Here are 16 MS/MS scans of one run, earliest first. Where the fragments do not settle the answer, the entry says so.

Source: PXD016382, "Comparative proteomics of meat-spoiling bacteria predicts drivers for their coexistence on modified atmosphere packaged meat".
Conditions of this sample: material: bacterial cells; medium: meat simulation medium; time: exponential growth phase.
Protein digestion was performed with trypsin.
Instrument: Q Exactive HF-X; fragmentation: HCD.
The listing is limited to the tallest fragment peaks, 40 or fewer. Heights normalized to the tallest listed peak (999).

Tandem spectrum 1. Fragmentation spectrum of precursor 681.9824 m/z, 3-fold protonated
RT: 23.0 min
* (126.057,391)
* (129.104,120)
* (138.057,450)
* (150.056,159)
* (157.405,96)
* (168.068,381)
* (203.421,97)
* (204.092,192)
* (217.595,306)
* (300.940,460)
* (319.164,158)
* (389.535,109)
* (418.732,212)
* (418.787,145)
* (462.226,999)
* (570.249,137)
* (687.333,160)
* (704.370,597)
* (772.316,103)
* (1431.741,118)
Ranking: no reliable match
Neutral mass: 2042.925 Da

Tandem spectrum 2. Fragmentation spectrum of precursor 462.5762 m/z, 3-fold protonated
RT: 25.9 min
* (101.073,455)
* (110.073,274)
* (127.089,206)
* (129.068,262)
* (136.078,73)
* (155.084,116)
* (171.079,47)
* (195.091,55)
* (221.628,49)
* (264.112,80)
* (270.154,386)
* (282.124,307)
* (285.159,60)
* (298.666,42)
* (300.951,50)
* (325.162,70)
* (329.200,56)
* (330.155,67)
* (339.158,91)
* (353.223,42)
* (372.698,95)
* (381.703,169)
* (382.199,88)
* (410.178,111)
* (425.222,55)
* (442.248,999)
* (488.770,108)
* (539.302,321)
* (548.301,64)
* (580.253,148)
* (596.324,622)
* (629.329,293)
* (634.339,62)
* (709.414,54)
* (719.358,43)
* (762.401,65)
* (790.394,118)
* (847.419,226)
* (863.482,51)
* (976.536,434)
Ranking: unassigned
Neutral mass: 1384.707 Da

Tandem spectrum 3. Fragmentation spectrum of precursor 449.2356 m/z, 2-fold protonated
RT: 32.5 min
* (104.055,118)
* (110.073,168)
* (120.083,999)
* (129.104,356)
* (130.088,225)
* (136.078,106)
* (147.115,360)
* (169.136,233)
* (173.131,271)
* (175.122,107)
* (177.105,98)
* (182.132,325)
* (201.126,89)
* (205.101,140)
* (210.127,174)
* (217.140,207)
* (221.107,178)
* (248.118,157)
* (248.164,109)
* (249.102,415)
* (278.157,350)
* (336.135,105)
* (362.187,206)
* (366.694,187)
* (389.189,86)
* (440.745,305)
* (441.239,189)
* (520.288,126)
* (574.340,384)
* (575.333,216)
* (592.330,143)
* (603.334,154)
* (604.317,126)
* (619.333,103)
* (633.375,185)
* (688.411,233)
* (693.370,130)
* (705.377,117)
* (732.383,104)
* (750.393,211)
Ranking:
1. FGTGGMVTK: 0.80
Neutral mass: 896.457 Da
Peak identities:
  147.115 y1
  248.164 y2
  693.370 y7
  750.393 y8
  205.101 b2
  129.104 y1-H2O
  130.088 y1-NH3
  732.383 y8-H2O
  366.694 y8-H2O^2+
  177.105 a2
  278.157 a3
  389.189 internal-GMVT
  104.055 immonium M
  120.083 immonium F

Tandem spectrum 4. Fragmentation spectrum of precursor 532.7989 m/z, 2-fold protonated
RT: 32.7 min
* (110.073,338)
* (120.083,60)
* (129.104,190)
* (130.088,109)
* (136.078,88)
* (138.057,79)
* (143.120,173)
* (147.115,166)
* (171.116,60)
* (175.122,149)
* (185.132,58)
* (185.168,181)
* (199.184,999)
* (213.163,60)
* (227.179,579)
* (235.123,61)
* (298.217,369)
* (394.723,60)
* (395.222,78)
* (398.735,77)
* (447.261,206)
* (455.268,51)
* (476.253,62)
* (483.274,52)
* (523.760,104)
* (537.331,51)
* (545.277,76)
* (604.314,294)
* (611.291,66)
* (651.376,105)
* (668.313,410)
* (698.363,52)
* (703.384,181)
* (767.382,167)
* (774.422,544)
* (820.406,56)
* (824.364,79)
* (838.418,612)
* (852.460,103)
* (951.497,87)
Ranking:
1. IIAVGTTSM(ox)R: 0.90
Precursor error: +12.8 ppm; Neutral mass: 1063.583 Da
Peak identities:
  175.122 y1
  611.291 y5
  668.313 y6
  767.382 y7
  838.418 y8
  951.497 y9
  476.253 y9^2+
  227.179 b2
  298.217 b3
  604.314 y6-CH4SO
  703.384 y7-CH4SO
  774.422 y8-CH4SO
  820.406 y8-H2O
  199.184 a2
  143.120 internal-AV-CO
  171.116 internal-AV
  185.132 internal-IA

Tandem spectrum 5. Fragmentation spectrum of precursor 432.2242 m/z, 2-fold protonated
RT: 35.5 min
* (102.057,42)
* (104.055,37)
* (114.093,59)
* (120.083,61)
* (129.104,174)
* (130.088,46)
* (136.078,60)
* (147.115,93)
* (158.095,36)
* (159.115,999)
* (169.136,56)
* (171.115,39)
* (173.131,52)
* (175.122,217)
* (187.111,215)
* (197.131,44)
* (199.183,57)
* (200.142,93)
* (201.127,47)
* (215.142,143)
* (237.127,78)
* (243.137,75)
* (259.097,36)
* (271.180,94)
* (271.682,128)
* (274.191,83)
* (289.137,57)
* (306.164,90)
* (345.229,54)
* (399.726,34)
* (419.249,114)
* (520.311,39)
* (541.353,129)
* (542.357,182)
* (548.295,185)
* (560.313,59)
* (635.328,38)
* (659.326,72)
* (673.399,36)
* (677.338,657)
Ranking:
1. SVEEIMR: 0.95
Precursor error: +13.9 ppm; Neutral mass: 862.434 Da
Peak identities:
  175.122 y1
  306.164 y2
  419.249 y3
  548.295 y4
  677.338 y5
  187.111 b2
  158.095 y1-NH3
  289.137 y2-NH3
  659.326 y5-H2O
  159.115 a2
  215.142 internal-EI-CO
  243.137 internal-EI
  259.097 internal-EE
  102.057 immonium E
  104.055 immonium M

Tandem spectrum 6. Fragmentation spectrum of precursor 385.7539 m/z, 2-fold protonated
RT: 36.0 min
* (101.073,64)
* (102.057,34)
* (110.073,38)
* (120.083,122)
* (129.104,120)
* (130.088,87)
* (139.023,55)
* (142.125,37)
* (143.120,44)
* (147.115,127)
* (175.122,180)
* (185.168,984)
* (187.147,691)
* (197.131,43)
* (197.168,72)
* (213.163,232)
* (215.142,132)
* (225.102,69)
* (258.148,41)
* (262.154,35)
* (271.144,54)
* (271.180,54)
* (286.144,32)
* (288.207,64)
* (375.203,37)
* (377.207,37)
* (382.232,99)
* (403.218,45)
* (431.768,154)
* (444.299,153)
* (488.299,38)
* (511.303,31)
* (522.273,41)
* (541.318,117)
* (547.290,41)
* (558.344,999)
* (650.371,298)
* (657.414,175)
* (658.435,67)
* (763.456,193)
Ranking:
1. LVNGVLR: 0.90
Precursor error: +15.8 ppm; Neutral mass: 769.493 Da
Peak identities:
  175.122 y1
  288.207 y2
  444.299 y4
  558.344 y5
  657.414 y6
  213.163 b2
  271.180 y2-NH3
  541.318 y5-NH3
  185.168 a2
  271.144 internal-VNG

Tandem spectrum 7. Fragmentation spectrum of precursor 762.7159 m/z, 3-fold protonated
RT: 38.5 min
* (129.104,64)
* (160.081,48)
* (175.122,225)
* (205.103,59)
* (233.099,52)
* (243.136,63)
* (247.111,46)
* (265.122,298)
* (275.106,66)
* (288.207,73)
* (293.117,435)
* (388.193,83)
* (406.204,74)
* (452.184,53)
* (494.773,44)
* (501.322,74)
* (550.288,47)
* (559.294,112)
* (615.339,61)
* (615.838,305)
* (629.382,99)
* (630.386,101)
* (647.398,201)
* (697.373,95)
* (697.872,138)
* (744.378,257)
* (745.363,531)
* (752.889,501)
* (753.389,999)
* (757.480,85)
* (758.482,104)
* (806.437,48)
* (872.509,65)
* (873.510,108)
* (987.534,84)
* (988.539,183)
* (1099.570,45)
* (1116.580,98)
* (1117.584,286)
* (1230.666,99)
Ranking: unassigned
Neutral mass: 2285.126 Da

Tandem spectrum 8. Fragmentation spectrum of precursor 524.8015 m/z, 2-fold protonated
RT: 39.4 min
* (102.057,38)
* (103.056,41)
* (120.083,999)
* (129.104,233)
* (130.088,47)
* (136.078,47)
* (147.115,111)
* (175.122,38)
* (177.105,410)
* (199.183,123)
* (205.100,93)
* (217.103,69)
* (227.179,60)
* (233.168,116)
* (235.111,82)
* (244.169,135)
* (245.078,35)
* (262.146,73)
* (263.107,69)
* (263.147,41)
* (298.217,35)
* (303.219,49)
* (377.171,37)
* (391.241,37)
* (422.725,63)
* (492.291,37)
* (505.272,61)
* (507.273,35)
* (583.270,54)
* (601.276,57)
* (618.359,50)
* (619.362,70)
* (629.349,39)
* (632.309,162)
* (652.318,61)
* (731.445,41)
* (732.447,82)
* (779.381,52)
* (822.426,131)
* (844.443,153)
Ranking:
1. IIAVGTTSMR: 0.55
Neutral mass: 1047.588 Da
Peak identities:
  175.122 y1
  652.318 y6
  822.426 y8
  227.179 b2
  298.217 b3
  199.183 a2

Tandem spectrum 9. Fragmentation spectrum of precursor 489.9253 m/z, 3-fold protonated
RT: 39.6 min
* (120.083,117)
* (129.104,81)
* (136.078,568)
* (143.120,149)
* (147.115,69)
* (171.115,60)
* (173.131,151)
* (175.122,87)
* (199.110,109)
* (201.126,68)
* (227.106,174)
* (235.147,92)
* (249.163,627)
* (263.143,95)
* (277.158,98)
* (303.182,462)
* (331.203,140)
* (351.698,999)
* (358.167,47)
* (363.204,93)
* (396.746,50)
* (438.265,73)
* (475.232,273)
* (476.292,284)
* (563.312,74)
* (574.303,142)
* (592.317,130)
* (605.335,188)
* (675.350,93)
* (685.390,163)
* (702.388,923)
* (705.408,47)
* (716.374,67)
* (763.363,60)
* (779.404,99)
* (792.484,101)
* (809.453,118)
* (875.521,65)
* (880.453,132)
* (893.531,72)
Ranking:
1. QMHPTPALGGFPSK: 0.45
Neutral mass: 1466.754 Da
Peak identities:
  147.115 y1
  331.203 y3
  592.317 y6
  763.363 b7
  574.303 y6-H2O
  120.083 immonium F

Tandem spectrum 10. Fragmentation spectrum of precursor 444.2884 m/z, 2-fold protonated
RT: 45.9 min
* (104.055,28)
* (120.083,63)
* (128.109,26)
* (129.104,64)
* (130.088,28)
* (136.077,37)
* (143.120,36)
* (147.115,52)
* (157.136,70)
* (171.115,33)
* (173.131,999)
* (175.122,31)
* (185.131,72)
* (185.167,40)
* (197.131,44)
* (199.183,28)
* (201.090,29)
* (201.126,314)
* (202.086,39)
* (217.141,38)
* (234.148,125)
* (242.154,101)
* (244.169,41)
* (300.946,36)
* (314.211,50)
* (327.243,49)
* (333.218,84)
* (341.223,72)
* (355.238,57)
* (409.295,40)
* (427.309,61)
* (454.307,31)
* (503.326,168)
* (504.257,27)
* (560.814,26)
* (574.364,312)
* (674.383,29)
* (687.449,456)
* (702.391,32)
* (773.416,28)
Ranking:
1. SIIAGLVSK: 0.90
Precursor error: +15.2 ppm; Neutral mass: 886.562 Da
Peak identities:
  147.115 y1
  234.148 y2
  333.218 y3
  503.326 y5
  574.364 y6
  687.449 y7
  201.126 b2
  314.211 b3
  129.104 y1-H2O
  130.088 y1-NH3
  173.131 a2
  143.120 internal-GL-CO
  157.136 internal-IA-CO
  171.115 internal-GL
  185.131 internal-IA
  242.154 internal-IAG
  341.223 internal-AGLV
  355.238 internal-IIAG

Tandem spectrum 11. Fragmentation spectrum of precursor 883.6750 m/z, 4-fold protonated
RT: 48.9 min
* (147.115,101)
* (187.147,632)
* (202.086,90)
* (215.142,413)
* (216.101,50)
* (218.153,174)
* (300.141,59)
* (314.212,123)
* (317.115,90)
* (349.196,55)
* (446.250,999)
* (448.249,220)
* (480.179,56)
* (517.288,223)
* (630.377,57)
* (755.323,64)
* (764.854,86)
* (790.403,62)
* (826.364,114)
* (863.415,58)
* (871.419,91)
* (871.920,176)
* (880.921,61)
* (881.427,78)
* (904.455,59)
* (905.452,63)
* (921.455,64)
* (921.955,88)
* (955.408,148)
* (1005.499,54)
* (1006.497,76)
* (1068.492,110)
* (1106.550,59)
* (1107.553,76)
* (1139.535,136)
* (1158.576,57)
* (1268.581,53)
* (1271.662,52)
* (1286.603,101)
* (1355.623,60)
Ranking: not identified
Neutral mass: 3530.671 Da

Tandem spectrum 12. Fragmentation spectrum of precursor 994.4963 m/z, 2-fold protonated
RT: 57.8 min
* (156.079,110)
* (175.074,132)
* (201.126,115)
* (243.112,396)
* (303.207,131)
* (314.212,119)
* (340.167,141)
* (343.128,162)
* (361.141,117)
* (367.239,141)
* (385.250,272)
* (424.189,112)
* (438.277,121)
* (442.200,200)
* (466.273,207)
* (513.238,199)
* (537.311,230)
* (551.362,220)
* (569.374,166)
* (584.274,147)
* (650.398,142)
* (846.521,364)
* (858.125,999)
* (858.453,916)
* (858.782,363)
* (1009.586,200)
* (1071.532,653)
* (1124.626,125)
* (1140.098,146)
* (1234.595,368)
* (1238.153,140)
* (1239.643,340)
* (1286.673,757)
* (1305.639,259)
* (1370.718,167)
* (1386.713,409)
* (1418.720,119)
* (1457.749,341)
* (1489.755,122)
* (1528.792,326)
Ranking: none found
Neutral mass: 1986.978 Da

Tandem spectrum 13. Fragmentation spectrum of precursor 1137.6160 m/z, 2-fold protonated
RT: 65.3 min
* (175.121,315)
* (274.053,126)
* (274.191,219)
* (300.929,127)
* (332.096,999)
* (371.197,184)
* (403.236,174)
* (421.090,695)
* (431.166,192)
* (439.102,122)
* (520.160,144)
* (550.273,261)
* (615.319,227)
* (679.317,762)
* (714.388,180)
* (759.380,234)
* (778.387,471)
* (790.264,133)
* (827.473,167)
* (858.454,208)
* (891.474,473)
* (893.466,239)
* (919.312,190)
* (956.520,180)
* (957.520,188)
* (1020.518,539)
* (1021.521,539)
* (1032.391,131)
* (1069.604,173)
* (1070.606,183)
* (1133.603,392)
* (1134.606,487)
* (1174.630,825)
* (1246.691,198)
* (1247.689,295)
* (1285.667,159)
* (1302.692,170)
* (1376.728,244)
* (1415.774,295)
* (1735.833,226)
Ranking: not identified
Neutral mass: 2273.217 Da

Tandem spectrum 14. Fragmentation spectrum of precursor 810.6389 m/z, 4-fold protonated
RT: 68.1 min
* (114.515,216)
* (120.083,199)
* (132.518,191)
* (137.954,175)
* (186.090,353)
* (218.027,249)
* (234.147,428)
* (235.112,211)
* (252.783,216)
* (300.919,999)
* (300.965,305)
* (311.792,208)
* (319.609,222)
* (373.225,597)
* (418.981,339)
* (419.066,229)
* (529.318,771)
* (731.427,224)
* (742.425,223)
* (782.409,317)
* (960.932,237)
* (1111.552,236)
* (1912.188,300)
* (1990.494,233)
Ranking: unknown
Neutral mass: 3238.526 Da

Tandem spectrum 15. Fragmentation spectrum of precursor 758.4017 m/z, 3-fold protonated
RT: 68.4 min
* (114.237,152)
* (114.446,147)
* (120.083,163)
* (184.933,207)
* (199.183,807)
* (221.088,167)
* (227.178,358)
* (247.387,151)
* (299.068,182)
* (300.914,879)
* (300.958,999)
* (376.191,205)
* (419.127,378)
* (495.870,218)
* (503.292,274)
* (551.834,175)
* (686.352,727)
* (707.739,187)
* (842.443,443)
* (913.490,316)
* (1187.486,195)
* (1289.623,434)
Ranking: none found
Neutral mass: 2272.183 Da

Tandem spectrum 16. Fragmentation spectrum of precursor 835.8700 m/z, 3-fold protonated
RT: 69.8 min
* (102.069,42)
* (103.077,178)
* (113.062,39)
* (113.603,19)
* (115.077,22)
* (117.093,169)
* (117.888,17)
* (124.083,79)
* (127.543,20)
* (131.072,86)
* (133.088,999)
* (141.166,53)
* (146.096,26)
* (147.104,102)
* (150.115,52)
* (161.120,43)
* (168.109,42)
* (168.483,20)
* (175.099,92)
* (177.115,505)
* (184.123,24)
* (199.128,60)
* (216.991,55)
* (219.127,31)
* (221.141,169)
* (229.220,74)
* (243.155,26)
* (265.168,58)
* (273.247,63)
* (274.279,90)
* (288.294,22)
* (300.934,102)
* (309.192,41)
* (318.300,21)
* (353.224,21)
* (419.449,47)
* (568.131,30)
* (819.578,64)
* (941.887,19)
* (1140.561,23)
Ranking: unidentified
Neutral mass: 2504.588 Da